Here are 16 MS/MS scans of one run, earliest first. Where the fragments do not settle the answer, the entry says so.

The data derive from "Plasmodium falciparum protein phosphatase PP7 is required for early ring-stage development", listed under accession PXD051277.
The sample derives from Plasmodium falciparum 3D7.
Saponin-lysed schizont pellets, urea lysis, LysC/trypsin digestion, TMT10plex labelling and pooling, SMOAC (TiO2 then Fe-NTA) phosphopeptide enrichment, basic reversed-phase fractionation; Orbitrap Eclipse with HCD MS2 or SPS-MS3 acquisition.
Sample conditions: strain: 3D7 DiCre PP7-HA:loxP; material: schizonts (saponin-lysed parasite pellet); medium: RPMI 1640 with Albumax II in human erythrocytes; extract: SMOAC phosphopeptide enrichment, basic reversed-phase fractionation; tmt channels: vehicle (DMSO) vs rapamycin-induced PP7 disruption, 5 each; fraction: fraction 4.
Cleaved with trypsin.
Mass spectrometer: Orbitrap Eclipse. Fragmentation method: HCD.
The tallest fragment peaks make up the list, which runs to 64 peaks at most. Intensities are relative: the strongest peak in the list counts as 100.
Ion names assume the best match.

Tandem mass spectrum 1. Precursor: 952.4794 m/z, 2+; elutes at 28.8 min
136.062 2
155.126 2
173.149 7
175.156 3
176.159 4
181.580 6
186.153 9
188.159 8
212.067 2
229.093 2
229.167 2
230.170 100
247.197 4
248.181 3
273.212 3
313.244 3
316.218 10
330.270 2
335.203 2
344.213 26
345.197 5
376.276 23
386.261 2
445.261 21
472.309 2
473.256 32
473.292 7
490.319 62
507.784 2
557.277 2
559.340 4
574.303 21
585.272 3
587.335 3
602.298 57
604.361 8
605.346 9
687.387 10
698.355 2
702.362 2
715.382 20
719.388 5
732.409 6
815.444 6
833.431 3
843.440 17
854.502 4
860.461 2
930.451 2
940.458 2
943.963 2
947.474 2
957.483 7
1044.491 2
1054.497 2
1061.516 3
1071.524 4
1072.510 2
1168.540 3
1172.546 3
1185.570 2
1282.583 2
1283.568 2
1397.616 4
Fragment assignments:
mz,ion
376.276,y1 +K(tmt)
490.319,y2 +N
605.346,y3 +N(deam)
719.388,y4 +N
833.431,y5 +N
947.474,y6 +N
1061.516,y7 +N
344.213,b1 +(tmt)-N
473.256,b2 +E
602.298,b3 +E
715.382,b4 +L
843.440,b5 +Q
957.483,b6 +N
1071.524,b7 +N
1185.570,b8 +N
472.309,y2-18
473.292,y2-17
587.335,y3-18
702.362,y4-17
930.451,y6-17
1044.491,y7-17
1172.546,y8-17
585.272,b3-17
698.355,b4-17
940.458,b6-17
1054.497,b7-17
1168.540,b8-17
1282.583,b9-17
1397.616,b10-17
316.218,a1
445.261,a2
574.303,a3
687.387,a4
815.444,a5
943.963,parent-17^2+
229.093,internal NN
230.170,intact tag
Shortlist:
  (tmt)-NEELQNNNNN(deam)NK(tmt) | 80%
  (tmt)-NEELQNNNN(deam)NNK(tmt) | 15%
Organism: Plasmodium falciparum

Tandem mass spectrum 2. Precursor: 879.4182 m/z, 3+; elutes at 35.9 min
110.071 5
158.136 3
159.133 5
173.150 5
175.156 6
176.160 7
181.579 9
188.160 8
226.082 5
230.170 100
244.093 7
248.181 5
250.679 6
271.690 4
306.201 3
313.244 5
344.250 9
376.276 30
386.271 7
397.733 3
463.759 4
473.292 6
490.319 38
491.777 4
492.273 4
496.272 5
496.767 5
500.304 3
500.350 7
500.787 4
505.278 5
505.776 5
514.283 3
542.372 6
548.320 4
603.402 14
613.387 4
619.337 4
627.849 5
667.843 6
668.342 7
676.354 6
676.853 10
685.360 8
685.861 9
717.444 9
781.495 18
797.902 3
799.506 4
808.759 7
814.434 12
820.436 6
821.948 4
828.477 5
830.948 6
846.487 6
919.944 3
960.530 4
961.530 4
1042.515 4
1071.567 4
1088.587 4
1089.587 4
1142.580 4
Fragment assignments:
mz,ion
376.276,y1 +K(tmt)
490.319,y2 +N
603.402,y3 +I
717.444,y4 +N
846.487,y5 +E
960.530,y6 +N
1088.587,y7 +Q
386.271,b1 +(tmt)-R
542.372,b2 +R
271.690,b2^2+
473.292,y2-17
828.477,y5-18
1071.567,y7-17
306.201,b3-98^2+
463.759,b6-98^2+
230.170,intact tag
961.530,y6 iso1
1089.587,y7 iso1
Shortlist:
  (tmt)-RRS(ph)NSNT(ph)INDQNENINK(tmt) as its M+1 isotope | 80%
  (tmt)-RRSNS(ph)NT(ph)INDQNENINK(tmt) as its M+1 isotope | 10%
  (tmt)-RRS(ph)NS(ph)NTINDQNENINK(tmt) as its M+1 isotope | 5%
Organism: Plasmodium falciparum

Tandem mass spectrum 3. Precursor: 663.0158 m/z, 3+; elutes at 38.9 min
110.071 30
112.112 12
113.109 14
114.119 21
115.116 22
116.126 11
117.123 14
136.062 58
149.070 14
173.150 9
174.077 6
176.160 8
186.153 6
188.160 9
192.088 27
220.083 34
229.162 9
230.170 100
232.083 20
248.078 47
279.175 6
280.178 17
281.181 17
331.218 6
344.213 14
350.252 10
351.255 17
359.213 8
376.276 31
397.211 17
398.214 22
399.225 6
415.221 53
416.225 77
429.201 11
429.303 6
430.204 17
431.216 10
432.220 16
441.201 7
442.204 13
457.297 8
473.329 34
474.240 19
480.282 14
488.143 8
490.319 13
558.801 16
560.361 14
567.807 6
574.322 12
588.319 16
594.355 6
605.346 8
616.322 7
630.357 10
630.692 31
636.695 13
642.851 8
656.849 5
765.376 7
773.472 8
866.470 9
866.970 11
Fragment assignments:
mz,ion
376.276,y1 +K(tmt)
473.329,y2 +P
560.361,y3 +S
773.472,y5 +NV
359.213,b1 +(tmt)-E
474.240,b2 +D
558.801,b6-98^2+
331.218,a1
630.357,parent-98^3+
230.170,intact tag
Shortlist:
  (tmt)-EDTK(tmt)S(ph)N(deam)NVSPK(tmt) | 45%
  something else | 55%

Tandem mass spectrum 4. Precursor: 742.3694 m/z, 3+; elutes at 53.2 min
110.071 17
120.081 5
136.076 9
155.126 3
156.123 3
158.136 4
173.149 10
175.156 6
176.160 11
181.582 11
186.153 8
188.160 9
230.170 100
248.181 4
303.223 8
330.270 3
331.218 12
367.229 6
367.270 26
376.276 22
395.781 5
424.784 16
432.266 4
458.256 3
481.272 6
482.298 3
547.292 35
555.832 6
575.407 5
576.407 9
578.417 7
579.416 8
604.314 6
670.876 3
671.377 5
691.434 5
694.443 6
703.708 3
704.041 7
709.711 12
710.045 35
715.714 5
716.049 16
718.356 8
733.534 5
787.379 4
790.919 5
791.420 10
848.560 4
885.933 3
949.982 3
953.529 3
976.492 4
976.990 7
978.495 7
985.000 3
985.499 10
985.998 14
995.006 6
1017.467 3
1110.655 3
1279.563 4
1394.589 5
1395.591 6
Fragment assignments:
mz,ion
376.276,y1 +K(tmt)
733.534,y2 +K(tmt)
367.270,y2^2+
848.560,y3 +D
424.784,y3^2+
482.298,y4^2+ +N(deam)
1110.655,y5 +F
555.832,y5^2+
331.218,b1 +(tmt)-T
432.266,b2 +T
547.292,b3 +D
604.314,b4 +G
718.356,b5 +N
790.919,y10-98^2+
787.379,b6-18
1017.467,b8-98
1279.563,b10-98
1394.589,b11-98
303.223,a1
709.711,parent-98^3+
120.081,immonium F
230.170,intact tag
791.420,y10-98^2+ iso1
1395.591,b11-98 iso1
Shortlist:
  (tmt)-TTDGNST(ph)EFN(deam)DK(tmt)K(tmt) | 85%
  something else | 15%
Error: -0.2 ppm
Organism: Plasmodium falciparum

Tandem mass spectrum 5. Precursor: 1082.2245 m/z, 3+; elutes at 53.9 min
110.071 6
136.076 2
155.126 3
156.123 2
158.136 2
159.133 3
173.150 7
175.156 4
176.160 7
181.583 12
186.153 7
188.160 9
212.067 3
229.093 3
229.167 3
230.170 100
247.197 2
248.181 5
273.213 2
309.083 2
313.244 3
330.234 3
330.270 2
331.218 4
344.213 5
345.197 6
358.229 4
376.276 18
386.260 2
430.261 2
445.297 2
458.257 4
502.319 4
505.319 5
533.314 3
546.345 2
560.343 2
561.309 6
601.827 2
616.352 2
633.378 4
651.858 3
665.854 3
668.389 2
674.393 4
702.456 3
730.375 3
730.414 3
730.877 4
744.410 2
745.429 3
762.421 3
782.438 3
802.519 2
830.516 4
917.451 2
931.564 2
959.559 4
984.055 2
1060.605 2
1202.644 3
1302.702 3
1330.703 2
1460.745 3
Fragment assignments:
mz,ion
376.276,y1 +K(tmt)
505.319,y2 +E
633.378,y3 +Q
762.421,y4 +E
560.343,y5^2+ +K(tmt)
345.197,b1 +(tmt)-D
702.456,b2 +K(tmt)
830.516,b3 +Q
959.559,b4 +E
1202.644,b6 +EN
601.827,b6^2+
1330.703,b7 +Q
665.854,b7^2+
730.375,b8^2+ +E
616.352,y3-17
744.410,y4-18
730.414,y8-98^2+
802.519,a3
931.564,a4
1302.702,a7
230.170,intact tag
730.877,b8^2+ iso1
Shortlist:
  (tmt)-DK(tmt)QEENQELNQT(ph)EK(tmt)EQEK(tmt) as its M+1 isotope | 98%
Organism: Plasmodium falciparum

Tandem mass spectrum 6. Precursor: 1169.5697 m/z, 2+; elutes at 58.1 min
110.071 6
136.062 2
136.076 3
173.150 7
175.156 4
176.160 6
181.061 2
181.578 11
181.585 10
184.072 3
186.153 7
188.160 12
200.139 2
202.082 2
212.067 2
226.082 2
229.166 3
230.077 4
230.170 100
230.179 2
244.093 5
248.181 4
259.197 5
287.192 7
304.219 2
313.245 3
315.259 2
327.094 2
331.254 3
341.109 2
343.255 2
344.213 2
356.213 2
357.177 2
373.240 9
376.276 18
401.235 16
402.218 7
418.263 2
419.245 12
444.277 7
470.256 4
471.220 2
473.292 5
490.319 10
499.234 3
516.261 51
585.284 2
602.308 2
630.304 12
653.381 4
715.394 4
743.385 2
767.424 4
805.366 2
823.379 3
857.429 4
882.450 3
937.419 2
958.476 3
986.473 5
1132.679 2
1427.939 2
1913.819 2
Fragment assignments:
mz,ion
376.276,y1 +K(tmt)
490.319,y2 +N
653.381,y3 +Y
767.424,y4 +N
882.450,y5 +D
287.192,b1 +(tmt)-G
401.235,b2 +N
516.261,b3 +N(deam)
630.304,b4 +N
743.385,b5 +I
857.429,b6 +N
986.473,b7 +E
473.292,y2-17
499.234,b3-17
259.197,a1
373.240,a2
602.308,a4
715.394,a5
958.476,a7
357.177,internal INE
471.220,internal NINE
136.076,immonium Y
230.170,intact tag
Shortlist:
  (tmt)-GNN(deam)NINEIQNDDNYNK(tmt) | 85%
  (tmt)-GN(deam)NNINEIQNDDNYNK(tmt) | 15%
Error: +0.4 ppm
Organism: Plasmodium falciparum

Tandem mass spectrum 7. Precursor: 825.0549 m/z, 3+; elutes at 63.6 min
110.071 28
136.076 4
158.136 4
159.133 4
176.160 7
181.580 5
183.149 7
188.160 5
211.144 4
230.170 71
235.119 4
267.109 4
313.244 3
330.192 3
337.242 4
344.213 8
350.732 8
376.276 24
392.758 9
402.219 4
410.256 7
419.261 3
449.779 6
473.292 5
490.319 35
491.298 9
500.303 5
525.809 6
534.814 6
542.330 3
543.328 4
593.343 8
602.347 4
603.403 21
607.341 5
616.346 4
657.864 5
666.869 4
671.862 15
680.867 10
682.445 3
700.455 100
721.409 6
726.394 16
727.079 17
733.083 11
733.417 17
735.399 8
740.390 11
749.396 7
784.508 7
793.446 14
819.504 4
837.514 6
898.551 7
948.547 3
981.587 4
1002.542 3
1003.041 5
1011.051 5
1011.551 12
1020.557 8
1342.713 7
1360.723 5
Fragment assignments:
mz,ion
376.276,y1 +K(tmt)
490.319,y2 +N
603.403,y3 +L
700.455,y4 +P
350.732,y4^2+
837.514,y5 +H
419.261,y5^2+
344.213,b1 +(tmt)-N
473.292,y2-17
682.445,y4-18
948.547,y6-18
784.508,b3-98
392.758,b3-98^2+
898.551,b4-98
449.779,b4-98^2+
500.303,b5-98^2+
183.149,internal PL-28
211.144,internal PL
235.119,internal HP
267.109,internal EH
110.071,immonium H
136.076,immonium Y
230.170,intact tag
Shortlist:
  (tmt)-NK(tmt)T(ph)NTS(ph)Y(ph)EHPLNK(tmt) | 85%
  (tmt)-NK(tmt)T(ph)NT(ph)SY(ph)EHPLNK(tmt) | 10%
Error: -1.3 ppm
Organism: Plasmodium falciparum

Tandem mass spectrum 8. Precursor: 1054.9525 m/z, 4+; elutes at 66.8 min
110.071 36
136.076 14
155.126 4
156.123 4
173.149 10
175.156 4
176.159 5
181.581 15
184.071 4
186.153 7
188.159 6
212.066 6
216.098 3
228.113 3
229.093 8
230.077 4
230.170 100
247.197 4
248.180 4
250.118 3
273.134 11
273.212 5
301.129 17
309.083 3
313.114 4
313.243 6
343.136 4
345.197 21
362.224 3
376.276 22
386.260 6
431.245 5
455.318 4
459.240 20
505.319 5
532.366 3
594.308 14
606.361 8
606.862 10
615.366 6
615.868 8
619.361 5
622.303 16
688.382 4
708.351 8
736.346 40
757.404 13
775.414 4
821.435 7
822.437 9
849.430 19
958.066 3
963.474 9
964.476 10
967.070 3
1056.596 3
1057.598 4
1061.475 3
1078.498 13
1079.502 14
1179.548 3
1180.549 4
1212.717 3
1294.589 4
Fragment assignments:
mz,ion
376.276,y1 +K(tmt)
505.319,y2 +E
619.361,y3 +N
345.197,b1 +(tmt)-D
459.240,b2 +N
622.303,b3 +Y
736.346,b4 +N
849.430,b5 +I
963.474,b6 +N
1078.498,b7 +D
1179.548,b8 +T
688.382,y4-98
775.414,y5-98
615.366,y7-98^2+
1061.475,b7-17
431.245,a2
594.308,a3
708.351,a4
821.435,a5
216.098,internal TN
229.093,internal NN
230.077,internal ND
273.134,internal YH-28
301.129,internal YH
343.136,internal NNN
455.318,internal PK(tmt)
110.071,immonium H
136.076,immonium Y
230.170,intact tag
615.868,y7-98^2+ iso1
964.476,b6 iso1
1079.502,b7 iso1
1180.549,b8 iso1
Shortlist:
  (tmt)-DNYNINDTNNNNYHYTNNNT(ph)S(ph)PK(tmt)SS(ph)NEK(tmt) | 20%
  (tmt)-DNYNINDTNNNNYHYT(ph)NNNTS(ph)PK(tmt)SS(ph)NEK(tmt) | 15%
  (tmt)-DNYNINDTNNNNY(ph)HYTNNNTS(ph)PK(tmt)SS(ph)NEK(tmt) | 15%
  (tmt)-DNYNINDTNNNNYHY(ph)TNNNTS(ph)PK(tmt)SS(ph)NEK(tmt) | 15%
  something else | 35%

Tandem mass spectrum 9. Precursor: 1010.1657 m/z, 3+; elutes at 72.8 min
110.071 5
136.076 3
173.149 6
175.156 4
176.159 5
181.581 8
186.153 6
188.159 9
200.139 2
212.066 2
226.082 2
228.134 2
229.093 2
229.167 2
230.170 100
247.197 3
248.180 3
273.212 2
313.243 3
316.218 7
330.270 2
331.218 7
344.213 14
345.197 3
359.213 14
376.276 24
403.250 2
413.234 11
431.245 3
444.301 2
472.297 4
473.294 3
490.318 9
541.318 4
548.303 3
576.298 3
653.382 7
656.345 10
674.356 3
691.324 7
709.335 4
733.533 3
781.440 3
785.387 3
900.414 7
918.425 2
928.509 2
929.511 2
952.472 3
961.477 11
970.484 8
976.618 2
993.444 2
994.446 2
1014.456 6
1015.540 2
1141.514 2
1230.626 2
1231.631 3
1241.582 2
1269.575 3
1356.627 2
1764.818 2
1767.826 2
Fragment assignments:
mz,ion
376.276,y1 +K(tmt)
733.533,y2 +K(tmt)
976.618,y4 +NE
359.213,b1 +(tmt)-E
472.297,b2 +L
541.318,b3-98
656.345,b4-98
785.387,b5-98
900.414,b6-98
1014.456,b7-98
1241.582,b9-98
331.218,a1
444.301,a2
230.170,intact tag
Shortlist:
  (tmt)-ELS(ph)DEDNLNNIENNQNEK(tmt)K(tmt) as its M+1 isotope | 75%
  (tmt)-ELS(ph)DEDNLNN(deam)IENNQNEK(tmt)K(tmt) | 15%
Organism: Plasmodium falciparum

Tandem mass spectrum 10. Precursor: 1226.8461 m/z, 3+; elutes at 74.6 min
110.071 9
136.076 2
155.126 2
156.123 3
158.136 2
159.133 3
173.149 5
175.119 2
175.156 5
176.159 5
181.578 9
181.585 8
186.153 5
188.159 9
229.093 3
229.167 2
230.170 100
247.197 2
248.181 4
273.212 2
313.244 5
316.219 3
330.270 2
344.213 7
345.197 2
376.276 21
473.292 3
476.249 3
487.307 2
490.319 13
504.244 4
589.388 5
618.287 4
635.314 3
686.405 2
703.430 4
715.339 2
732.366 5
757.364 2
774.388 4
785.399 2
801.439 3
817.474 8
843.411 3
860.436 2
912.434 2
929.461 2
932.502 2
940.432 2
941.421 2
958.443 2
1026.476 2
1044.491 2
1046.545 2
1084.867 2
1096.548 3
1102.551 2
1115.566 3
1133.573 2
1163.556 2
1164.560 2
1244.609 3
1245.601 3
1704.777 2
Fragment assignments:
mz,ion
376.276,y1 +K(tmt)
490.319,y2 +N
589.388,y3 +V
703.430,y4 +N
817.474,y5 +N
932.502,y6 +D
1046.545,y7 +N
344.213,b1 +(tmt)-N
504.244,b2 +C(cam)
618.287,b3 +N
774.388,b4 +R
473.292,y2-17
686.405,y4-17
1115.566,y8-98
1244.609,y9-98
801.439,y10-98^2+
757.364,b4-17
843.411,b5-18
958.443,b6-17
1044.491,b7-98
316.219,a1
476.249,a2
230.170,intact tag
Shortlist:
  (tmt)-NC(cam)NRSNS(ph)FT(ph)S(ph)NIDK(tmt)ES(ph)NDNNVNK(tmt) | 50%
  (tmt)-NC(cam)NRS(ph)NSFT(ph)S(ph)NIDK(tmt)ES(ph)NDNNVNK(tmt) | 25%
  (tmt)-NC(cam)NRS(ph)NS(ph)FTS(ph)NIDK(tmt)ES(ph)NDNNVNK(tmt) | 10%
  (tmt)-NC(cam)NRS(ph)NS(ph)FT(ph)SNIDK(tmt)ES(ph)NDNNVNK(tmt) | 5%
Organism: Plasmodium falciparum

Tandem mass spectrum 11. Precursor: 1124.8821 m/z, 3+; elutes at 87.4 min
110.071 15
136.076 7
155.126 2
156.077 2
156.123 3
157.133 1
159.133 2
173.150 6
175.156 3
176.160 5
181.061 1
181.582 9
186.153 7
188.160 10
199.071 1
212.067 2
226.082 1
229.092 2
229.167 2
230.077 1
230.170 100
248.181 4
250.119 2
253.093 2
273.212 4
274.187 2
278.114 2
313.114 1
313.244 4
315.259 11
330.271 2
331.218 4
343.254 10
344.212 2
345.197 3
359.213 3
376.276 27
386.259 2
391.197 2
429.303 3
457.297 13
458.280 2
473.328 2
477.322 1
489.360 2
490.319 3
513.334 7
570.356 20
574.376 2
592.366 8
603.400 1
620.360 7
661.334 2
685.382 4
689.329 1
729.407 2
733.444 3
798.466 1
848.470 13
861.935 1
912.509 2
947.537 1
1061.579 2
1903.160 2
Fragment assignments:
mz,ion
376.276,y1 +K(tmt)
513.334,y2 +H
570.356,y3 +G
685.382,y4 +D
798.466,y5 +I
912.509,y6 +N
343.254,b1 +(tmt)-I
457.297,b2 +N
620.360,b3 +Y
733.444,b4 +I
848.470,b5 +D
947.537,b6 +V
1061.579,b7 +N
315.259,a1
429.303,a2
592.366,a3
230.077,internal ND
250.119,internal NY-28
278.114,internal NY
391.197,internal NYI
110.071,immonium H
136.076,immonium Y
230.170,intact tag
Shortlist:
  (tmt)-INYIDVNK(tmt)S(ph)EEENDEENIDGHK(tmt) as its M+1 isotope | 98%
Organism: Plasmodium falciparum

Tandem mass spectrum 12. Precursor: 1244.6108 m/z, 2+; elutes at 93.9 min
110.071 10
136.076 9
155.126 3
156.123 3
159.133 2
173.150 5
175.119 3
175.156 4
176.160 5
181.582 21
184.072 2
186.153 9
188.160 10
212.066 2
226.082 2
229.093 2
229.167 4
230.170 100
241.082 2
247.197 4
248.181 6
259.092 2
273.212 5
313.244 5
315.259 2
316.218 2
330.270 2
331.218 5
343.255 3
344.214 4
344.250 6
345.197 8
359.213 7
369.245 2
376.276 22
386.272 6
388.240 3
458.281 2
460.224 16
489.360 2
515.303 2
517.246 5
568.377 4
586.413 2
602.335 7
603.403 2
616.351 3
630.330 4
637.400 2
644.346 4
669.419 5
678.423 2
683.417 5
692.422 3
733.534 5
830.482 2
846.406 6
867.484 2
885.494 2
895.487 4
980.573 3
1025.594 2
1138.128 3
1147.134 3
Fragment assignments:
mz,ion
376.276,y1 +K(tmt)
733.534,y2 +K(tmt)
345.197,b1 +(tmt)-D
460.224,b2 +D
517.246,b3 +G
630.330,b4 +L
846.406,b6 +TD
602.335,a4
230.170,intact tag
Shortlist:
  (tmt)-DDGLTDTC(cam)SS(ph)S(ph)ILK(tmt)K(tmt) as its M+1 isotope | 20%
  (tmt)-DDGLTDTC(cam)S(ph)SS(ph)ILK(tmt)K(tmt) as its M+1 isotope | 20%
  (tmt)-DDGLTDTC(cam)S(ph)S(ph)SILK(tmt)K(tmt) as its M+1 isotope | 15%
  (tmt)-DDGLTDT(ph)C(cam)SSS(ph)ILK(tmt)K(tmt) as its M+1 isotope | 5%
  something else | 40%

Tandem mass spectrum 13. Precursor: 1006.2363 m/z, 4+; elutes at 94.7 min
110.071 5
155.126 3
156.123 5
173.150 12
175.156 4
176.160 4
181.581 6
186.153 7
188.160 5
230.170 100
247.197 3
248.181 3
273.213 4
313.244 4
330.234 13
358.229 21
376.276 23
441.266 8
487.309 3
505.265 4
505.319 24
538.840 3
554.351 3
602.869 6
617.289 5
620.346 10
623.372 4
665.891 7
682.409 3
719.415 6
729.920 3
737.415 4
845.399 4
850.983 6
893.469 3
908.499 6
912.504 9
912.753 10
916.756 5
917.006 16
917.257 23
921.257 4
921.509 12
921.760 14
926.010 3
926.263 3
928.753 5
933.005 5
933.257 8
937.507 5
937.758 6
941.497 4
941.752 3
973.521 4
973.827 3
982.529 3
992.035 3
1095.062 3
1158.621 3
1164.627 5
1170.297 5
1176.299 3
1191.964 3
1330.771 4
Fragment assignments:
mz,ion
376.276,y1 +K(tmt)
505.319,y2 +E
620.346,y3 +D
719.415,y4 +V
538.840,y5^2+ +K(tmt)
602.869,y6^2+ +Q
358.229,b1 +(tmt)-Q
505.265,b2 +M(ox)
487.309,y2-18
1330.771,y8-98
665.891,y8-98^2+
729.920,y9-98^2+
850.983,y11-98^2+
908.499,y12-98^2+
441.266,b2-64
554.351,b3-64
330.234,a1
230.170,intact tag
Shortlist:
  (tmt)-QM(ox)LS(ph)NS(ph)SLK(tmt)LNEEDELQGS(ph)QK(tmt)VDEK(tmt) | 40%
  (tmt)-QM(ox)LS(ph)NSS(ph)LK(tmt)LNEEDELQGS(ph)QK(tmt)VDEK(tmt) | 30%
  (tmt)-QM(ox)LSNS(ph)S(ph)LK(tmt)LNEEDELQGS(ph)QK(tmt)VDEK(tmt) | 20%
Organism: Plasmodium falciparum

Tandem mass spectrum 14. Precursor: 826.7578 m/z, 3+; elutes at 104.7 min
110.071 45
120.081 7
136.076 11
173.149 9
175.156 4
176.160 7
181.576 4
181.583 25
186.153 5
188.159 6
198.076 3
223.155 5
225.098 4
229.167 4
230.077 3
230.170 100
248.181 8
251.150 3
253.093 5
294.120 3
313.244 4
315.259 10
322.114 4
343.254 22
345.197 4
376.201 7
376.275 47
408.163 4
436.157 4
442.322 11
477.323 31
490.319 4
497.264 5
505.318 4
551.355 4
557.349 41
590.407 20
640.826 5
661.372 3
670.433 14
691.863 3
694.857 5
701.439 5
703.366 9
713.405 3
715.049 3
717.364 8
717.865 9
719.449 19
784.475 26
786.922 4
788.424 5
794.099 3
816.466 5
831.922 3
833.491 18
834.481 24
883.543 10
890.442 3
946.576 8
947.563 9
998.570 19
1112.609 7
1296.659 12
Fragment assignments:
mz,ion
376.275,y1 +K(tmt)
477.323,y2 +T
590.407,y3 +I
719.449,y4 +E
834.481,y5 +N(deam)
947.563,y6 +L
343.254,b1 +(tmt)-L
442.322,b2 +V
557.349,b3 +D
670.433,b4 +I
784.475,b5 +N
883.543,b6 +V
998.570,b7 +D
1112.609,b8 +N
701.439,y4-18
816.466,y5-18
691.863,y10-98^2+
1296.659,b10-98
717.364,b11-98^2+
315.259,a1
794.099,parent-98^3+
223.155,internal HL-28
225.098,internal DH-28
230.077,internal DN
251.150,internal HL
253.093,internal DH
110.071,immonium H
230.170,intact tag
717.865,b11-98^2+ iso1
Shortlist:
  (tmt)-LVDINVDNS(ph)DHLN(deam)EITK(tmt) | 75%
  (tmt)-LVDINVDNS(ph)DHLNEITK(tmt) as its M+1 isotope | 15%
Organism: Plasmodium falciparum

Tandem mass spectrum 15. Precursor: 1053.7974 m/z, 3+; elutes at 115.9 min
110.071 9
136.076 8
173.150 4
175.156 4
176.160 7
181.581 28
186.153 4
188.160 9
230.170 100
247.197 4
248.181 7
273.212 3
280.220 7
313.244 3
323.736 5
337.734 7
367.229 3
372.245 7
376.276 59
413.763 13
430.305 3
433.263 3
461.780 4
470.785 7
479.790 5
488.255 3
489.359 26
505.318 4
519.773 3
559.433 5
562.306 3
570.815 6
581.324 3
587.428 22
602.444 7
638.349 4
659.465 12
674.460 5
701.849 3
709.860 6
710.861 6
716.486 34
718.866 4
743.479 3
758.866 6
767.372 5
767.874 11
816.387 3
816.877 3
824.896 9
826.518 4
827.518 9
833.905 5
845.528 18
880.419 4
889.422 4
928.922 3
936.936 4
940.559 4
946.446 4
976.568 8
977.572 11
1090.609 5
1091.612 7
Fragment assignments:
mz,ion
376.276,y1 +K(tmt)
489.359,y2 +L
602.444,y3 +L
659.465,y4 +G
716.486,y5 +G
845.528,y6 +E
976.568,y7 +M
1090.609,y8 +N
587.428,b1 +(tmt)-K(tmt)
674.460,b2 +S
337.734,b2^2+
827.518,y6-18
743.479,b3-98
372.245,b3-98^2+
479.790,b5-98^2+
519.773,b5-18^2+
559.433,a1
136.076,immonium Y
230.170,intact tag
Shortlist:
  (tmt)-K(tmt)SS(ph)TNMS(ph)Y(ph)DDNQNMEGGLLK(tmt) | 45%
  (tmt)-K(tmt)SS(ph)T(ph)NMS(ph)YDDNQNMEGGLLK(tmt) | 25%
  (tmt)-K(tmt)SS(ph)T(ph)NMSY(ph)DDNQNMEGGLLK(tmt) | 20%
Organism: Plasmodium falciparum

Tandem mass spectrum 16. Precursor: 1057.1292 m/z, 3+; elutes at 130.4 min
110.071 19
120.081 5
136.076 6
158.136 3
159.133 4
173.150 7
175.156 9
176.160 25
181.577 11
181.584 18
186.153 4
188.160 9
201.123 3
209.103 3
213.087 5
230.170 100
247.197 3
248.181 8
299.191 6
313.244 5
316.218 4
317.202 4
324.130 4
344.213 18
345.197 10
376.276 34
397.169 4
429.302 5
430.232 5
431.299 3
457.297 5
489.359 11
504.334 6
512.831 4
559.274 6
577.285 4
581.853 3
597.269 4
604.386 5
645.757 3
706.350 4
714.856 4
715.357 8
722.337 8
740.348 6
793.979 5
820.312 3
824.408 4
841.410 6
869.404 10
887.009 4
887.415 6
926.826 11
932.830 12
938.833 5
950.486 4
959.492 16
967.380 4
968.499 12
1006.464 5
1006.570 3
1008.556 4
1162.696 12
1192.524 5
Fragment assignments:
mz,ion
376.276,y1 +K(tmt)
504.334,y2 +Q
431.299,y3^2+ +K(tmt)
512.831,y4^2+ +Y
397.169,b1 +(tmt)-S(ph)
820.312,b4 +MEY
967.380,b5 +F
645.757,b8^2+ +HAD
430.232,b2-98
559.274,b3-98
722.337,b4-98
869.404,b5-98
1006.464,b6-98
1192.524,b8-98
324.130,internal HAD
110.071,immonium H
120.081,immonium F
136.076,immonium Y
230.170,intact tag
Shortlist:
  (tmt)-S(ph)MEYFHADIS(ph)QIS(ph)S(ph)YK(tmt)QK(tmt) | 70%
  (tmt)-S(ph)MEYFHADISQIS(ph)S(ph)Y(ph)K(tmt)QK(tmt) | 10%
  (tmt)-S(ph)MEYFHADIS(ph)QIS(ph)SY(ph)K(tmt)QK(tmt) | 10%
  (tmt)-S(ph)MEYFHADIS(ph)QISS(ph)Y(ph)K(tmt)QK(tmt) | 5%
Organism: Plasmodium falciparum